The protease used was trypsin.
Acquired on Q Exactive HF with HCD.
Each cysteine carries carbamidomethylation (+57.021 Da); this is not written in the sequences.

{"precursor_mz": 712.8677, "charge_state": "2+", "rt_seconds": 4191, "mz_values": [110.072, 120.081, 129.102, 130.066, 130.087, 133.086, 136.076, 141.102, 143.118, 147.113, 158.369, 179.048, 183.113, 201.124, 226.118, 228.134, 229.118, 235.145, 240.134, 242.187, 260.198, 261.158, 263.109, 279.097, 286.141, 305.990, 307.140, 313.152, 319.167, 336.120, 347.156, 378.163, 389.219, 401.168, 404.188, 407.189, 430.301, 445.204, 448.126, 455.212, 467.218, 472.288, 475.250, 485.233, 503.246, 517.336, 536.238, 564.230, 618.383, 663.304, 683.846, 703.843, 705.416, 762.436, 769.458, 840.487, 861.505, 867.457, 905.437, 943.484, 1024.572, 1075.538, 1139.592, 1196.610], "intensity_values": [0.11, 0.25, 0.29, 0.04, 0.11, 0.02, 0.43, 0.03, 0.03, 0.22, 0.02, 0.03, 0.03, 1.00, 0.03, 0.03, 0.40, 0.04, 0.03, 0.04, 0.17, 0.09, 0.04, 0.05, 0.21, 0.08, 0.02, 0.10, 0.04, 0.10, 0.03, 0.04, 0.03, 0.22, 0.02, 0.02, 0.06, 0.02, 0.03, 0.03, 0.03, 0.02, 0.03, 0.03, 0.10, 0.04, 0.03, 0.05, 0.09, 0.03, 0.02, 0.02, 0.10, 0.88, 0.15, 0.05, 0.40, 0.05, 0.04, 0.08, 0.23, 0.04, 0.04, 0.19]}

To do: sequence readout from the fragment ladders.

Precursor (2+) at m/z 712.8677: neutral mass 1423.721 Da.

y-ion ladder, read starting at the C-terminus, from H2O plus a proton (19.018):
y1 147.113: +128.095 = K
y2 260.198: +113.085 = L/I
y4 430.301: +170.103 = tentatively A + V, or G + L/I, order unknown
y5 517.336: +87.035 = S
y6 618.383: +101.047 = T
y7 705.416: +87.033 = S
y8 762.436: +57.020 = G
y9 861.505: +99.069 = V
y10 1024.572: +163.067 = Y
y11 1139.592: +115.020 = D
y12 1196.610: +57.018 = G
Taking the last y ion from MH+ leaves 228.12 = tentatively D + L/I, or E + V, order unknown

b ions: N-terminus first, starting mass one proton (1.007):
b2 229.118: +228.111 = tentatively D + L/I, or E + V, or M + P, order unknown
b3 286.141: +57.023 = G
b4 401.168: +115.027 = D
b5 564.230: +163.062 = Y
b6 663.304: +99.074 = V

Together the steps give <228.111>GDYVGSTS<170.103>LK, with each open stretch written as its mass. Any L could be I.

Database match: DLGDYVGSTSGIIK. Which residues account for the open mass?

228.111 = DL (calculated 228.111)
170.103 = GI (calculated 170.106)
Its calculated mass is 1423.719 Da, and the precursor gives 1423.721.

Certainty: very high
Fragment ions: 147.113 = y1, 260.198 = y2, 430.301 = y4, 517.336 = y5, 618.383 = y6, 705.416 = y7, 762.436 = y8, 861.505 = y9, 1024.572 = y10, 1139.592 = y11, 1196.610 = y12, 229.118 = b2, 286.141 = b3, 401.168 = b4, 564.230 = b5, 663.304 = b6, 129.102 = y1-H2O, 130.087 = y1-NH3, 242.187 = y2-H2O, 201.124 = a2, 536.238 = a5, 279.097 = int DY, 336.120 = int GDY, 378.163 = int DYV, 136.076 = immonium Y